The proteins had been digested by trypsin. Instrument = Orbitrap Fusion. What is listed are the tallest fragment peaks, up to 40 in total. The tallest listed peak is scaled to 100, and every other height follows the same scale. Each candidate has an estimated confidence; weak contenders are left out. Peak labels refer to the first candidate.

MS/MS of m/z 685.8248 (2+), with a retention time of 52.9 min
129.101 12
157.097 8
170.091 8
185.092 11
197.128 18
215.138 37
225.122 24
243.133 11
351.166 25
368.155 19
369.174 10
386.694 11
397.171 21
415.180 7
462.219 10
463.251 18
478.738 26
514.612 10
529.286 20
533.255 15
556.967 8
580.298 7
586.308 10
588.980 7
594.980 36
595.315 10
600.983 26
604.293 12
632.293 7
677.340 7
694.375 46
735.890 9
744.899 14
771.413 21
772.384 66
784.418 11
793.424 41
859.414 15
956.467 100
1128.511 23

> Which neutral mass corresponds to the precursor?
That works out to 1369.635 Da: (m/z − 1.00728) × 2.

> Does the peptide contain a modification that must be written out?
None to report.

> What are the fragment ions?
y1-H2O 129.101, int(PS-CO) 157.097, int(PS) 185.092, a2 215.138, b2-H2O 225.122, b2 243.133, y8++ 386.694, b4-H2O 397.171, b4 415.180, y4 462.219, y10++ 478.738, y5 533.255, y6 604.293, y8 772.384, y9 859.414, y10 956.467, y12 1128.511

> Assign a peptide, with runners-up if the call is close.
ELGDPSPAAAGEEK
Confidence in the match: 99%
Other possibilities: nothing close

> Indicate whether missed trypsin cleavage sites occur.
Zero.

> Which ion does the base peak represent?
The ion at m/z 956.467 is y10, corresponding to the last 10 residues (PSPAAAGEEK), charge 1+.